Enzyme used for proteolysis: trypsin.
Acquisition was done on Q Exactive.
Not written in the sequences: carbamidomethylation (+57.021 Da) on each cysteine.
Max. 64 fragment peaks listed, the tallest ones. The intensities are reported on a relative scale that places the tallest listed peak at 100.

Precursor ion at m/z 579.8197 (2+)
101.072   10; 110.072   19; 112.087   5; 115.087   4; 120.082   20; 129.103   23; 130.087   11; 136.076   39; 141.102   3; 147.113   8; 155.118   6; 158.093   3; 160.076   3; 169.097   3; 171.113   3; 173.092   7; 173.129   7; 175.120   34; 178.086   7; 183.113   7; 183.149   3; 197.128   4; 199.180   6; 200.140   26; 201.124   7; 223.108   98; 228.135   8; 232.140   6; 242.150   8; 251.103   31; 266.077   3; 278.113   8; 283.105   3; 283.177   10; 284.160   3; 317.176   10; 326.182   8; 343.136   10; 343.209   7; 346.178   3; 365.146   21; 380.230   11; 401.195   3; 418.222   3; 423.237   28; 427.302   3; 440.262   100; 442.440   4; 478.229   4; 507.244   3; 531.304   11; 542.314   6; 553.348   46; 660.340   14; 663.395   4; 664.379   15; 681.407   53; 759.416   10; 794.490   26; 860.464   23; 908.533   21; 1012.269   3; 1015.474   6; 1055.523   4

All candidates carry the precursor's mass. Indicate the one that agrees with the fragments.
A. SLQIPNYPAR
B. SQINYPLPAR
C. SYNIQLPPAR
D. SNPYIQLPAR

C. Matched b and y fragment ions: 3 for A, 3 for B, 10 for C and 2 for D.

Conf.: 99%
Fragment matches: 101.072 (imm Q) | 112.087 (imm R-NH3) | 136.076 (imm Y) | 141.102 (int PA-CO) | 158.093 (y1-NH3) | 169.097 (int PA) | 175.120 (y1) | 200.140 (int NI-CO) | 223.108 (a2) | 228.135 (int NI) | 242.150 (int IQ) | 251.103 (b2) | 278.113 (int YN) | 326.182 (y3-NH3) | 343.209 (y3) | 365.146 (b3) | 423.237 (y4-NH3) | 440.262 (y4) | 478.229 (b4) | 553.348 (y5) | 664.379 (y6-NH3) | 681.407 (y6) | 794.490 (y7) | 908.533 (y8)
Another precursor seems to contribute: NGQTVELWGR, 2+, precursor 580.30. Ions: 232.140 (y2) | 418.222 (y3) | 531.304 (y4) | 759.416 (y6) | 860.464 (y7)